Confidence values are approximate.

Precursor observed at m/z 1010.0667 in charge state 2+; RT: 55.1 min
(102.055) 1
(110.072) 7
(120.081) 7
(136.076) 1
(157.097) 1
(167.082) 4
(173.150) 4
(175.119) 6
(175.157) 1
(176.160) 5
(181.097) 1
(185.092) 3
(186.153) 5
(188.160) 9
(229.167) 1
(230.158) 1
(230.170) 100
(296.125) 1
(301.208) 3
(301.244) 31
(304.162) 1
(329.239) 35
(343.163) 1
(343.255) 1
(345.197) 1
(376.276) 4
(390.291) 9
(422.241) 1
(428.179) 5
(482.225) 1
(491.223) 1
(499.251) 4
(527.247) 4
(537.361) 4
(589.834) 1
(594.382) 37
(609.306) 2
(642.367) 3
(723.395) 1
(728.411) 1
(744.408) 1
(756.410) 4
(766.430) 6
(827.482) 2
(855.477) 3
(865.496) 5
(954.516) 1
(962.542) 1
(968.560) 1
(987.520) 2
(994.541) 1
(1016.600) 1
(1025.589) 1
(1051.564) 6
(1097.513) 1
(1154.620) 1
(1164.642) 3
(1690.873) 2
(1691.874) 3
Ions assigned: -
Top hit: no reliable match
Measured neutral mass: 2018.119 Da

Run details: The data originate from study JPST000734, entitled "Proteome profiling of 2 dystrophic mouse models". Organism: Mus musculus. Recorded for this sample: strain: C57BL/6 background; material: tibialis anterior muscle; health: mixed: healthy and Duchenne muscular dystrophy models; time: 16 weeks of age; multiplexed genotypes: wild type, mdx, mdx52 (3 mice each); fraction: IEF fraction 60. Proteolytic enzyme: trypsin. Fragmentation was carried out by HCD, with Q Exactive as the instrument.